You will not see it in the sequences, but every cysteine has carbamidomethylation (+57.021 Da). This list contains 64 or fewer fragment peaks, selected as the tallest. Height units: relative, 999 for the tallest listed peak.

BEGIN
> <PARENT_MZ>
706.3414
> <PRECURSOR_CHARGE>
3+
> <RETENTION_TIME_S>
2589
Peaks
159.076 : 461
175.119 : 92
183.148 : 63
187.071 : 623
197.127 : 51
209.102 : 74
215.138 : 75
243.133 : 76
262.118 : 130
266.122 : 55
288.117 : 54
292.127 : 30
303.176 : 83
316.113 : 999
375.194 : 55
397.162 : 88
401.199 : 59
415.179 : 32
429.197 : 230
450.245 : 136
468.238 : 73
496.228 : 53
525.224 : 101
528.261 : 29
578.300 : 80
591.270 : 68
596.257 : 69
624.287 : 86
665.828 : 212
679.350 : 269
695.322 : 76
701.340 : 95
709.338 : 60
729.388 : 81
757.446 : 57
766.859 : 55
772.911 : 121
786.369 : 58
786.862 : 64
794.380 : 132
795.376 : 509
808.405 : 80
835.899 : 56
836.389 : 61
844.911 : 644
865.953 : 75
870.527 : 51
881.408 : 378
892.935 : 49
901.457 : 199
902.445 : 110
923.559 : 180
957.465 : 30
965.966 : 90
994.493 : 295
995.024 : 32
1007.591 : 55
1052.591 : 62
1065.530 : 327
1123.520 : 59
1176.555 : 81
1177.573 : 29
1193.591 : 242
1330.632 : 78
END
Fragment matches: 159.076 a2, 175.119 y1, 187.071 b2, 209.102 internal AH, 215.138 internal EI-CO, 243.133 internal EI, 266.122 internal HQ, 288.117 a3, 303.176 y3, 316.113 b3, 397.162 internal GMAH, 401.199 a4, 429.197 b4, 450.245 y4, 528.261 b5, 578.300 y5, 665.828 y12 2+, 679.350 y6, 701.340 y13 2+, 766.859 y14 2+, 786.369 y15-H2O 2+, 786.862 y15-NH3 2+, 794.380 y7, 795.376 y15 2+, 835.899 y16-H2O 2+, 836.389 y16-NH3 2+, 844.911 y16 2+, 881.408 y8, 892.935 y17-NH3 2+, 901.457 y17 2+, 957.465 y18-NH3 2+, 965.966 y18 2+, 994.493 y9, 1065.530 y10, 1123.520 b11, 1176.555 y11-NH3, 1193.591 y11
Best candidate: DAEIVGMAHQALSDTQFGAR (99%)
Modifications: none
Calculated mass: 2116.0008 Da
Precursor error: +0.8 ppm
Bonds covered: 17 of 19
Observed mass: 2116.002 Da
Residues the ladder does not order: D1-A2, G18-A19

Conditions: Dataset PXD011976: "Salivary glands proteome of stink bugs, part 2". Taxon: Nezara viridula. The sample: material: salivary glands; sex and stage: mature female; extract: soluble protein extract, trypsin digest. Digestion enzyme: trypsin. Acquisition was done on Q Exactive Plus.